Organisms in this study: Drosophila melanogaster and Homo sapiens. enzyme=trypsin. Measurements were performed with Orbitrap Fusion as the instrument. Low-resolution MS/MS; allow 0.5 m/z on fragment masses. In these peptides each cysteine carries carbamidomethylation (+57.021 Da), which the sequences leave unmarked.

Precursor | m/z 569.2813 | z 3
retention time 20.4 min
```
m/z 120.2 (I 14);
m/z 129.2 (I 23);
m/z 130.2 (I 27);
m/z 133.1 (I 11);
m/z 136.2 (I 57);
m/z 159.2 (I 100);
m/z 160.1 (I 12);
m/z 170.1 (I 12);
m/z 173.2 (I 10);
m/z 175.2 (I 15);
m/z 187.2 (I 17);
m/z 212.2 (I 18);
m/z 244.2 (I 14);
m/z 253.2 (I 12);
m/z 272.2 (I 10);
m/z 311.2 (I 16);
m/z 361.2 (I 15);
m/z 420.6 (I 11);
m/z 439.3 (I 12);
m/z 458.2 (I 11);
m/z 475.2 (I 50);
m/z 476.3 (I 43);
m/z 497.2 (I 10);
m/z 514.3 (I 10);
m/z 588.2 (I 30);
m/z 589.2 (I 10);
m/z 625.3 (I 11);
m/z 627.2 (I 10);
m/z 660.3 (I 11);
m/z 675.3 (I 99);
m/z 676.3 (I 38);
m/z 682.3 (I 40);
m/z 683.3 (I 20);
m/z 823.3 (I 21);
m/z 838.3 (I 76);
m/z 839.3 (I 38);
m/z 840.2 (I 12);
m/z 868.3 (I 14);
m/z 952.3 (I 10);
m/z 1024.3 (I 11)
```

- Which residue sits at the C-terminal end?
  It is arginine (R).

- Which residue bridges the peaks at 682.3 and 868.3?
  Subtraction gives 186.0, which matches the residue mass of tryptophan (W) (186.1).

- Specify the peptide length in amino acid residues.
  Length: 14 residues.

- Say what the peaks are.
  {"imm Y": 136.2, "imm W": 159.2, "y1": 175.2, "b2": 244.2, "y3": 361.2, "y4-NH3": 458.2, "y4": 475.2, "y5": 588.2, "y5 isotope": 589.2, "y6": 675.3, "y6 isotope": 676.3, "b6": 682.3, "b6 isotope": 683.3, "y7": 838.3, "y7 isotope": 839.3, "b7": 868.3, "y8": 1024.3}

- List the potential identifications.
  1) DQKPNVWYSLNGER (confidence 99%)

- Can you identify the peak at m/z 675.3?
  You are looking at y6 at m/z 675.3, which corresponds to the last 6 residues (SLNGER), charge 1+.

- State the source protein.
  Eukaryotic translation initiation factor 3 subunit I (eIF3i, O02195, Drosophila melanogaster), residues 31 to 44.